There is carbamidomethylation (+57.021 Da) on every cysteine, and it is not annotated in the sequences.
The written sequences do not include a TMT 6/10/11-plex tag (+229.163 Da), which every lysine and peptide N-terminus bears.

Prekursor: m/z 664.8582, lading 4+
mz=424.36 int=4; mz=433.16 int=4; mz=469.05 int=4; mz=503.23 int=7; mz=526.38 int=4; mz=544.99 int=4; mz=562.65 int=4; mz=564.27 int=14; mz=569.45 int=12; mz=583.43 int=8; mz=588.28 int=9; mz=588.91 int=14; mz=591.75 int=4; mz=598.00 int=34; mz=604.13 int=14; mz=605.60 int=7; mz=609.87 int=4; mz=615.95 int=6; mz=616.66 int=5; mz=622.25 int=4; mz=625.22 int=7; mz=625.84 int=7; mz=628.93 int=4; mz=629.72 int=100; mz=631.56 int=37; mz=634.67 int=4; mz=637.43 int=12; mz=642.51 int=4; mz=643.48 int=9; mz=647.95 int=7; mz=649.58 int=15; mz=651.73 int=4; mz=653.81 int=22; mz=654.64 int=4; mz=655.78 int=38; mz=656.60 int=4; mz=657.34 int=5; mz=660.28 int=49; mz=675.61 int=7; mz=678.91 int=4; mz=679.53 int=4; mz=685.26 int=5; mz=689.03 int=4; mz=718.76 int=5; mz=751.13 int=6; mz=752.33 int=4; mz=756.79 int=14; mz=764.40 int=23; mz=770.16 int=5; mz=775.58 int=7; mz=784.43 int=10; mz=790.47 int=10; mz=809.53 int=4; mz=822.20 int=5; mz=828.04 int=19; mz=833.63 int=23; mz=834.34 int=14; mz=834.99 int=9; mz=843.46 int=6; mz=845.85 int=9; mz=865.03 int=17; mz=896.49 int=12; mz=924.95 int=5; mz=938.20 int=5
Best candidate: QRPWKPGPGGGGGTTCTNTLR
ID confidence: high, 99%
Modifications: only the fixed ones; Chemical formula: C108[13C]8H188N34[15N]2O33S; Error: -1.2 ppm; Bonds covered: 8 of 20; Protein match: E3 ubiquitin-protein ligase SH3RF1 (Sh3rf1, Q69ZI1); Position in protein: 78-98; Organism: Mus musculus; Neutral mass: 2655.404 Da; Residues the ladder does not order: Q1-G10, L20-R21
Peak labels:
503.23	y4
604.13	y5
764.40	y6
865.03	y7
569.45	y11(2+)
845.85	b13(2+)
564.27	b13(3+)
896.49	b14(2+)
631.56	b15(3+)
756.79	b18(3+)
790.47	b19(3+)
598.00	y12(2+) or b14(3+)
660.28	precursor-H2O(4+)

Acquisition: The sample comes from Mus musculus. Proteolysis: trypsin. Fragmentation technique: CID. Low-resolution MS/MS; allow 0.5 m/z on fragment masses.